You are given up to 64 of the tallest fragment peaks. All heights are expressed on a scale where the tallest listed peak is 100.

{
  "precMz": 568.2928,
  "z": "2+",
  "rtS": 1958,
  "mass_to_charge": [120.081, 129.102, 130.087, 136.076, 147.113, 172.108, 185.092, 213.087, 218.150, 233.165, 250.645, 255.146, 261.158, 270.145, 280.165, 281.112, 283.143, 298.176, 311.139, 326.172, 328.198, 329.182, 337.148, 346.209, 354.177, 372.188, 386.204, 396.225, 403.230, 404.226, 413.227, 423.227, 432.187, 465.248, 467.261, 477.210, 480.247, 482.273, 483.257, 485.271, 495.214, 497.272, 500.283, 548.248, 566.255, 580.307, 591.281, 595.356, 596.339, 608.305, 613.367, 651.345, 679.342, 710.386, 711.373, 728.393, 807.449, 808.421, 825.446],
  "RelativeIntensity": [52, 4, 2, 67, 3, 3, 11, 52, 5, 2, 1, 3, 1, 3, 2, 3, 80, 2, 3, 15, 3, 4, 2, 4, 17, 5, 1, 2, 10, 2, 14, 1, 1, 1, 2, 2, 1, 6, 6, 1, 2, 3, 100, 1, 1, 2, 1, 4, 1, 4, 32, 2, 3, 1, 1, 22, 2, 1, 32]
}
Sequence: FYPDLPGQAK
Posterior probability: 0.99
Calculated monoisotopic mass: 1134.5710 Da
Precursor error: +0.1 ppm
Share of listed intensity explained: 90%
Bonds covered: 8 of 9
Assigned peaks: 120.081 [Imm-F]; 129.102 [y1-H2O]; 130.087 [y1-NH3]; 136.076 [Imm-Y]; 147.113 [y1]; 185.092 [internal PD-CO]; 213.087 [internal PD]; 218.150 [y2]; 250.645 [y5 2+]; 283.143 [a2]; 311.139 [b2]; 326.172 [internal PDL]; 328.198 [y3-H2O]; 329.182 [y3-NH3]; 346.209 [y3]; 354.177 [internal PGQA]; 386.204 [y4-NH3]; 396.225 [internal LPGQ]; 403.230 [y4]; 404.226 [y8-H2O 2+]; 413.227 [y8 2+]; 423.227 [internal PDLP]; 480.247 [internal PDLPG]; 483.257 [y5-NH3]; 500.283 [y5]; 596.339 [y6-NH3]; 608.305 [internal PDLPGQ]; 613.367 [y6]; 710.386 [y7-H2O]; 711.373 [y7-NH3]; 728.393 [y7]; 808.421 [y8-NH3]; 825.446 [y8]

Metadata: The sample: run type: standard. Fragmentation by HCD. Sample: chemically synthesised peptides.